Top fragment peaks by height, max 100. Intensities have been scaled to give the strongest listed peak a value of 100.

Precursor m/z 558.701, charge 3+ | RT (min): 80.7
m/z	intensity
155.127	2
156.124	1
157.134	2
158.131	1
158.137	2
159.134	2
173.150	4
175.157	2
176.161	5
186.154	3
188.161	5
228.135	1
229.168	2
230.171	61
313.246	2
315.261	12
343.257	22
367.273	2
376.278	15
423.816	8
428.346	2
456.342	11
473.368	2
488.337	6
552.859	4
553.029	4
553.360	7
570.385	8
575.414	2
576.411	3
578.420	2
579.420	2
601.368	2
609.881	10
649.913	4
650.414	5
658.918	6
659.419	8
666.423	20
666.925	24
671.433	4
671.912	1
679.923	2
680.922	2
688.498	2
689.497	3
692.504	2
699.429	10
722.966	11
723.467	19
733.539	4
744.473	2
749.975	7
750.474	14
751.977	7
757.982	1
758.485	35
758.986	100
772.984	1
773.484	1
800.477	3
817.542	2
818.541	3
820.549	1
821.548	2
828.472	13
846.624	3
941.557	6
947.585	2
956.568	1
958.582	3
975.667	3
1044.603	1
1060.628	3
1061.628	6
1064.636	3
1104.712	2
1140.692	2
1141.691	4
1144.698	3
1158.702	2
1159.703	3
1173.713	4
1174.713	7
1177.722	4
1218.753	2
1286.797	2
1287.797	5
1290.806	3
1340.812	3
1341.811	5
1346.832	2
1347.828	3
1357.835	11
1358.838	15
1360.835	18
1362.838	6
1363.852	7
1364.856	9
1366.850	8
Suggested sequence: [+229.1629]-LLNEELK[+229.1629]K[+229.1629]
Confidence: high
Explained intensity: 39%
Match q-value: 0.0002
From protein: Beta-lactamase domain protein (Dhaf_1187, B8G130)
Taxon: Desulfitobacterium hafniense
Precursor neutral mass: 1673.081 Da
Interpreted peaks: intact tag at 230.171; a(1) at 315.261; b(1) at 343.257; y(2)++ at 367.273; y(1) at 376.278; y(3)++ at 423.816; a(2) at 428.346; b(2) at 456.342; y(4)++ at 488.337; y(5)++ at 552.859; precursor-NH3+++ at 553.029; b(3)-NH3 at 553.360; b(3) at 570.385; y(6)-NH3++ at 601.368; y(6)++ at 609.881; b(7)++ at 649.913; b(7)++ 13C at 650.414; y(7)++ at 666.423; y(7)++ 13C at 666.925; a(4) at 671.433; b(4) at 699.429; y(2) at 733.539; a(5) at 800.477; b(5) at 828.472; y(3) at 846.624; b(6) at 941.557; y(4) at 975.667; y(5) at 1104.712; y(6) at 1218.753

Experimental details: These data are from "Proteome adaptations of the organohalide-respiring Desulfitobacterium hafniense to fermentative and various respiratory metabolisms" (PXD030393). In terms of species, the sample is from Desulfitobacterium hafniense DCB-2. Desulfitobacterium hafniense strain DCB-2 was grown in six conditions (pyruvate fermentation and five respiratory combinations of electron donors: pyruvate, lactate, H2; and acceptors: fumarate, the organohalide 3-chloro-4-hydroxyphenylacetate) to identify proteins linked to each energy metabolism. Triplicate cultures (18 samples) were split over two TMT10plex sets with a pooled bridge channel, each set fractionated into 12 OFF-Gel fractions. The digest was prepared with trypsin. Instrument: Orbitrap Fusion Lumos (fragmentation by HCD).